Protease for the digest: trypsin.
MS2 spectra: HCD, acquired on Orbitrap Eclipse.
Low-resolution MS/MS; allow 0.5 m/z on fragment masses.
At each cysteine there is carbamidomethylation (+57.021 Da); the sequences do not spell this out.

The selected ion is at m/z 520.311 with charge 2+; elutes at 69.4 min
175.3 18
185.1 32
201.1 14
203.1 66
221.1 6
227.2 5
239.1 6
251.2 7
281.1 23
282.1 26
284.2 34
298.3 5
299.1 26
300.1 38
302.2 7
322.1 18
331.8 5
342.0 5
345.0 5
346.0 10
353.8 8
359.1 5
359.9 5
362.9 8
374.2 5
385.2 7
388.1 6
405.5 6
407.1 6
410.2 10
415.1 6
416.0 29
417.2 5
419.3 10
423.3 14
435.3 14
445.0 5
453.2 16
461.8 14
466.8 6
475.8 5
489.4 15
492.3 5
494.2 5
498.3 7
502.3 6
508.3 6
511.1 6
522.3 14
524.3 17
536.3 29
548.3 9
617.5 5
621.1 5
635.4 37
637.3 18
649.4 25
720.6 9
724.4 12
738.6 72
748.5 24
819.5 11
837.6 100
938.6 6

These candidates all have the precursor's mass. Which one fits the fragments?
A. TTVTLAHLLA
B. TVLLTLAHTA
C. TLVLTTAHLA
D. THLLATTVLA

Option A.

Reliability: very strong
What each peak is:
185.1: b2-H2O or y2-H2O
203.1: y2 or b2
284.2: b3-H2O
298.3: y3-H2O
302.2: b3
385.2: b4-H2O
419.3: y8++ or b8++
435.3: y4-H2O
453.2: y4
498.3: b5-H2O
524.3: y5
637.3: y6
724.4: b7
738.6: y7
819.5: b8-H2O or y8-H2O
837.6: y8
938.6: y9